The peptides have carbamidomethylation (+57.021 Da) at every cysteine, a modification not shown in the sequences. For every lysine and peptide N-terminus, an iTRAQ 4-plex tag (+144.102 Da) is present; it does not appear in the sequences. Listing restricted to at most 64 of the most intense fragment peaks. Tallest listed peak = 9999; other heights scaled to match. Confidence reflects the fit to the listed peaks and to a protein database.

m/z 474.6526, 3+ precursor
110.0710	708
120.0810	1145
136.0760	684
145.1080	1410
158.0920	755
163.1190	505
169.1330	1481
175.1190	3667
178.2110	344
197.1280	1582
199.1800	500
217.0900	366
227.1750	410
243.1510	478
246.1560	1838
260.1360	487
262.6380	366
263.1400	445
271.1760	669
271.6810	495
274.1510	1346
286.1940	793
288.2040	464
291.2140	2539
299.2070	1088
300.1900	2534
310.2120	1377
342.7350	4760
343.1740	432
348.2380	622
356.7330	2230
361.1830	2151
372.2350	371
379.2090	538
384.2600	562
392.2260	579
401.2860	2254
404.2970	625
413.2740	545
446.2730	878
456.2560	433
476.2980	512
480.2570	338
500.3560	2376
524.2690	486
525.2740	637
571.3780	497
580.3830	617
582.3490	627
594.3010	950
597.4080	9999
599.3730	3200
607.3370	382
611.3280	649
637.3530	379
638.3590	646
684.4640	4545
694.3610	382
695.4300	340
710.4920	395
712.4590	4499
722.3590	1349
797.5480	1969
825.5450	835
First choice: RIQGLIPVLLR (confident, 99%)
Modified residues: only the fixed ones | Monoisotopic mass: 1420.9364 Da | Precursor mass error: -0.3 ppm | Share of listed intensity explained: 63% | Backbone bonds with an ion: 8 of 10 | Measured neutral mass: 1420.936 Da
Peak annotations:
intact tag: 145.1080
y1-17: 158.0920
int PV-28: 169.1330
y1: 175.1190
int PV: 197.1280
int LI-28: 199.1800
int LI: 227.1750
y2-17: 271.1760
b3^2: 271.6810
y2: 288.2040
y5^2: 299.2070
b4^2: 300.1900
int IPV: 310.2120
b5^2: 356.7330
y3-17: 384.2600
y3: 401.2860
b6^2: 413.2740
y4: 500.3560
a4: 571.3780
y5-17: 580.3830
b4-17: 582.3490
y5: 597.4080
b4: 599.3730
a5: 684.4640
b5-17: 695.4300
y6: 710.4920
b5: 712.4590
a6: 797.5480
b6: 825.5450

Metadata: The analysed material came from Mus musculus. Sample details: material: sperm; itraq mix: Cmtm4 knockout and wild type. Proteolytic enzyme: trypsin. The instrument in this experiment was Q Exactive.